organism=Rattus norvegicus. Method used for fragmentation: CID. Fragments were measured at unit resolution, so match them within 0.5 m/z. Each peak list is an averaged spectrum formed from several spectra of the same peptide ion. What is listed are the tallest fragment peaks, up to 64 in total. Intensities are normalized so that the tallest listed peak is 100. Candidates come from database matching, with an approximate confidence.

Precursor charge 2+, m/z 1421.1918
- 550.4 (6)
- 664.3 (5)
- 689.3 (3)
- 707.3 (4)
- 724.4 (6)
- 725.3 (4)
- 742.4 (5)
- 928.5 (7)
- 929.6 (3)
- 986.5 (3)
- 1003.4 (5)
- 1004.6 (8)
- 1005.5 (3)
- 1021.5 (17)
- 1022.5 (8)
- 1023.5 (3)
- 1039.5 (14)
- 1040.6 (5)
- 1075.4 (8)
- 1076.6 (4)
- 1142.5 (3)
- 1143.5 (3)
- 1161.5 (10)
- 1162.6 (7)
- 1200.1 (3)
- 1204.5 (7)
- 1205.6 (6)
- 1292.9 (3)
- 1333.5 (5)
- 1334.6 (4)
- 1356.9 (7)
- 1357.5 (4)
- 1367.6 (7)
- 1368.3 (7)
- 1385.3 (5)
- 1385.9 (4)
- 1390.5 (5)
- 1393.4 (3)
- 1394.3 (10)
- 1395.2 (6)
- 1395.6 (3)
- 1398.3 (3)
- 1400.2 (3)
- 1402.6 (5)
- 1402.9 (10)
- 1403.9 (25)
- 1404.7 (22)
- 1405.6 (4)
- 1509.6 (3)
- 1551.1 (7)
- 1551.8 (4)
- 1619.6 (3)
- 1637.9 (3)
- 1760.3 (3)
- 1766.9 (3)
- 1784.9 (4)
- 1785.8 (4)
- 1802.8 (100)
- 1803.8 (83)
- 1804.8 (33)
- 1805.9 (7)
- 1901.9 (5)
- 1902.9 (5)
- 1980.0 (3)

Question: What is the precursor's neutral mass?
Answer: By the relation M = (m/z − 1.00728) × 2, M is 2840.369 Da.

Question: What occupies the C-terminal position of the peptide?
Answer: It is arginine (R).

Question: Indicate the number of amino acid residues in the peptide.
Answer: 25 residues.

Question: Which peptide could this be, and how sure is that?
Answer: EKNAIGEPTVPSTLAEEFTYNPFMR
Confidence: near certain

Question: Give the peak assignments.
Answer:
| m/z | ion |
|---|---|
| 550.4 | y4+ |
| 664.3 | y5+ |
| 724.4 | b7-H2O+ |
| 742.4 | b7+ |
| 928.5 | y7+ |
| 929.6 | y7+ iso1 |
| 1021.5 | b10-H2O+ |
| 1039.5 | b10+ |
| 1040.6 | b10+ iso1 |
| 1075.4 | y8+ |
| 1076.6 | y8+ iso1 |
| 1143.5 | y20++ |
| 1200.1 | y21++ |
| 1204.5 | y9+ |
| 1333.5 | y10+ |
| 1334.6 | y10+ iso1 |
| 1637.9 | b16+ |
| 1766.9 | b17+ |
| 1784.9 | y15-H2O+ |
| 1802.8 | y15+ |
| 1803.8 | y15+ iso1 |
| 1901.9 | y16+ |
| 1902.9 | y16+ iso1 |

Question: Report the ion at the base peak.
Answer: The ion observed at m/z 1802.8 is y15+. It represents the last 15 residues (PSTLAEEFTYNPFMR), charge 1+.